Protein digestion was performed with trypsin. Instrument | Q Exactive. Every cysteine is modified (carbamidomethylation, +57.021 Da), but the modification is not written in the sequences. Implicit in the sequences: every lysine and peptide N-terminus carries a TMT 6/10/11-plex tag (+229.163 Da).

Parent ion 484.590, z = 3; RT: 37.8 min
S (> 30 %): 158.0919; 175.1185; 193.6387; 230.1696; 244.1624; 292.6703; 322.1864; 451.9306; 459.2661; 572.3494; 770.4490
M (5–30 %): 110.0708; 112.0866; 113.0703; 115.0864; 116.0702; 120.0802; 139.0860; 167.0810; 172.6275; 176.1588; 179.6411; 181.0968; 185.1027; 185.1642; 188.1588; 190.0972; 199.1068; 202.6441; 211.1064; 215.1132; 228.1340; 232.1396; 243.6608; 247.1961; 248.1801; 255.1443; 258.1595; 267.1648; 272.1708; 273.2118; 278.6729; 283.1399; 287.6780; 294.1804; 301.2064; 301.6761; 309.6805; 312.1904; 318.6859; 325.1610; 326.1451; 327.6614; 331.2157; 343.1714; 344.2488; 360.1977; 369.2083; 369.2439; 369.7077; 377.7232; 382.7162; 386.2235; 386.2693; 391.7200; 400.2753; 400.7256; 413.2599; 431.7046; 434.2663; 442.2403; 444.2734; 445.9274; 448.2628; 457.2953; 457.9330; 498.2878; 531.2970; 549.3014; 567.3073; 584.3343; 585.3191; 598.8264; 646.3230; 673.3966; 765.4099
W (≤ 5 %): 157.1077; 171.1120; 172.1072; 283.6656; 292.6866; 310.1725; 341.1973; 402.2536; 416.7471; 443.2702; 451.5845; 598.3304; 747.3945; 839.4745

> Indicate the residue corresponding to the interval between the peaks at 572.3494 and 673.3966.
The distance between the peaks is 101.0472, which fits the residue mass of threonine (T), 101.0477.

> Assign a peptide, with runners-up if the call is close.
RES[+79.9663]PTIVQGR
Probability: 99%

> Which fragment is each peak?
y1	175.1185
y2	232.1396
y3	360.1977
y4	459.2661
y5	572.3494
y6	673.3966
y7	770.4490
b1	386.2693
b1^2	193.6387
b2^2	258.1595
y1-18	157.1077
y1-17	158.0919
y2-17	215.1132
y3-17	343.1714
y4-17	442.2403
y8-98	839.4745
b2-17	498.2878
b3-98	584.3343
b3-98^2	292.6703
b4-98^2	341.1973
b5-98^2	391.7200
b5-18^2	431.7046
b6-98^2	448.2628
prec-98^3	451.9306
PTI-18 internal	294.1804
PTI internal	312.1904
Imm-R-17	112.0866
cleaved tag	230.1696

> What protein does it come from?
Histidine--tRNA ligase, mitochondrial (HARS2, P49590), residues 159 to 168.

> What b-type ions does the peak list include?
b1 and b2.

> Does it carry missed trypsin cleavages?
Yes; the enzyme missed 1, after R1.

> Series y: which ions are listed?
y1, y2, y3, y4, y5, y6 and y7.